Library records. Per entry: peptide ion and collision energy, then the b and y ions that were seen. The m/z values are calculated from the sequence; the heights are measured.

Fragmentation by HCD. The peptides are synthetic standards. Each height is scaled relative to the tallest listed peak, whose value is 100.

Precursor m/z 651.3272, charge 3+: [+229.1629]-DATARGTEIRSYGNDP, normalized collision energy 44
picco 116.071 int. 100 y1
picco 231.098 int. 31 y2
picco 345.197 int. 82 b1
picco 372.714 int. 25 b5^2
picco 416.234 int. 45 b2
picco 451.748 int. 7 b7^2
picco 516.270 int. 80 b8^2
picco 517.282 int. 63 b3
picco 572.812 int. 19 b9^2
picco 588.319 int. 30 b4
picco 650.862 int. 4 b10^2
picco 804.392 int. 15 y15^2
picco 808.358 int. 3 y7
picco 921.442 int. 6 y8
picco 1031.532 int. 5 b8
picco 1208.554 int. 6 y11

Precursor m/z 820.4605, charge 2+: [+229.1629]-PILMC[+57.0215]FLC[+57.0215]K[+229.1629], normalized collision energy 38
picco 376.276 int. 100 y1
picco 440.307 int. 89 b2
picco 536.306 int. 50 y2
picco 553.391 int. 95 b3
picco 649.390 int. 27 y3
picco 684.432 int. 34 b4
picco 796.459 int. 25 y4
picco 844.462 int. 35 b5
picco 956.490 int. 36 y5
picco 991.531 int. 28 b6
picco 1087.530 int. 39 y6
picco 1104.615 int. 15 b7
picco 1200.614 int. 24 y7
picco 1313.698 int. 13 y8

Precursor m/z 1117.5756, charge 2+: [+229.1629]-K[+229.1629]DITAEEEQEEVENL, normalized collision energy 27
picco 246.145 int. 4 y2
picco 375.187 int. 2 y3
picco 474.256 int. 2 y4
picco 587.428 int. 3 b1
picco 623.358 int. 5 b7^2
picco 687.879 int. 5 b8^2
picco 702.455 int. 7 b2
picco 751.909 int. 16 b9^2
picco 815.539 int. 4 b3
picco 816.430 int. 33 b10^2
picco 880.951 int. 100 b11^2
picco 930.486 int. 78 b12^2
picco 987.624 int. 3 b5
picco 995.007 int. 65 b13^2
picco 1052.028 int. 37 b14^2
picco 1245.709 int. 4 b7
picco 1374.752 int. 5 b8
picco 1502.810 int. 4 b9
picco 1631.853 int. 2 b10

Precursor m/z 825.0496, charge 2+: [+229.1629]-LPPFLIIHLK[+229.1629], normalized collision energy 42
picco 343.254 int. 98 b1
picco 376.276 int. 100 y1
picco 440.307 int. 9 b2
picco 489.360 int. 63 y2
picco 626.419 int. 84 y3
picco 653.926 int. 17 y9^2
picco 684.428 int. 11 b4
picco 739.503 int. 42 y4
picco 797.512 int. 15 b5
picco 852.587 int. 16 y5
picco 910.596 int. 13 b6
picco 965.671 int. 8 y6
picco 1023.680 int. 8 b7
picco 1306.845 int. 16 y9

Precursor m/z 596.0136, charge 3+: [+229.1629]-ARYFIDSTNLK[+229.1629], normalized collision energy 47
picco 229.158 int. 45 b2^2
picco 301.207 int. 18 b1
picco 310.690 int. 14 b3^2
picco 376.276 int. 100 y1
picco 384.224 int. 21 b4^2
picco 440.766 int. 7 b5^2
picco 457.308 int. 12 b2
picco 489.360 int. 38 y2
picco 498.279 int. 75 b6^2
picco 541.795 int. 7 b7^2
picco 620.372 int. 5 b3
picco 649.341 int. 5 b9^2
picco 704.450 int. 6 y4
picco 767.440 int. 11 b4
picco 791.482 int. 11 y5
picco 880.524 int. 4 b5
picco 906.509 int. 5 y6
picco 995.551 int. 22 b6
picco 1082.583 int. 2 b7
picco 1166.662 int. 2 y8
picco 1297.674 int. 4 b9

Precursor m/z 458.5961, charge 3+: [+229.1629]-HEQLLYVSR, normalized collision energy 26
picco 175.119 int. 17 y1
picco 184.118 int. 2 b1^2
picco 248.639 int. 4 b2^2
picco 262.151 int. 9 y2
picco 262.645 int. 5 y4^2
picco 312.669 int. 95 b3^2
picco 319.187 int. 3 y5^2
picco 361.219 int. 26 y3
picco 367.229 int. 24 b1
picco 369.211 int. 55 b4^2
picco 425.753 int. 8 b5^2
picco 496.272 int. 16 b2
picco 524.283 int. 100 y4
picco 624.330 int. 38 b3
picco 637.367 int. 58 y5
picco 737.414 int. 24 b4
picco 750.451 int. 20 y6
picco 850.498 int. 7 b5
picco 878.509 int. 2 y7

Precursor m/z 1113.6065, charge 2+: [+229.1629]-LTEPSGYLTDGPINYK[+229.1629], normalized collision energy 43
picco 343.254 int. 100 b1
picco 376.276 int. 57 y1
picco 444.302 int. 68 b2
picco 539.339 int. 47 y2
picco 573.345 int. 90 b3
picco 653.382 int. 52 y3
picco 670.397 int. 7 b4
picco 757.429 int. 13 b5
picco 814.451 int. 25 b6
picco 863.519 int. 12 y5
picco 920.540 int. 56 y6
picco 977.514 int. 26 b7
picco 1035.567 int. 9 y7
picco 1090.598 int. 9 b8
picco 1136.615 int. 7 y8
picco 1306.673 int. 15 b10
picco 1363.694 int. 5 b11

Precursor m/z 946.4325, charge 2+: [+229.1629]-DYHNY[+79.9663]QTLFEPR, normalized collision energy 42
picco 175.119 int. 34 y1
picco 272.172 int. 100 y2
picco 345.197 int. 64 b1
picco 401.214 int. 4 y3
picco 508.260 int. 21 b2
picco 548.283 int. 6 y4
picco 565.729 int. 7 b6^2
picco 616.253 int. 1 b7^2
picco 645.319 int. 15 b3
picco 661.367 int. 5 y5
picco 759.362 int. 10 b4
picco 762.414 int. 3 y6
picco 890.473 int. 3 y7
picco 1002.392 int. 2 b5
picco 1130.451 int. 1 b6
picco 1133.503 int. 2 y8
picco 1231.498 int. 1 b7
picco 1247.546 int. 3 y9
picco 1384.604 int. 1 y10
picco 1547.668 int. 2 y11

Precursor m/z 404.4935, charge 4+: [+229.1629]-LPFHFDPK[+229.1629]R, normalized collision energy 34
picco 175.119 int. 11 y1
picco 315.218 int. 100 y3^2
picco 343.254 int. 38 b1
picco 343.533 int. 6 y6^3
picco 362.721 int. 8 b4^2
picco 372.732 int. 3 y4^2
picco 424.907 int. 1 y8^3
picco 436.255 int. 1 b5^2
picco 440.307 int. 5 b2
picco 446.266 int. 25 y5^2
picco 480.952 int. 1 b8^3
picco 493.768 int. 18 b6^2
picco 514.796 int. 19 y6^2
picco 587.375 int. 31 b3
picco 636.856 int. 1 y8^2
picco 724.434 int. 1 b4

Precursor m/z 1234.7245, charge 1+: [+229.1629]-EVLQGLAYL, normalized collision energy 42
picco 295.165 int. 1 y2
picco 359.213 int. 100 b1
picco 458.281 int. 59 b2
picco 571.365 int. 25 b3
picco 699.424 int. 17 b4
picco 756.445 int. 17 b5
picco 869.529 int. 3 b6

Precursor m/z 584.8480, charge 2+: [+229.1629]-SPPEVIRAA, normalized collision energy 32
picco 161.092 int. 5 y2
picco 317.202 int. 100 b1
picco 378.224 int. 6 y7^2
picco 414.255 int. 2 b2
picco 426.751 int. 40 y8^2
picco 430.277 int. 3 y4
picco 504.806 int. 57 b7^2
picco 529.346 int. 22 y5
picco 540.324 int. 16 b8^2
picco 640.350 int. 34 b4
picco 658.388 int. 2 y6
picco 739.419 int. 28 b5
picco 755.441 int. 10 y7
picco 852.494 int. 76 y8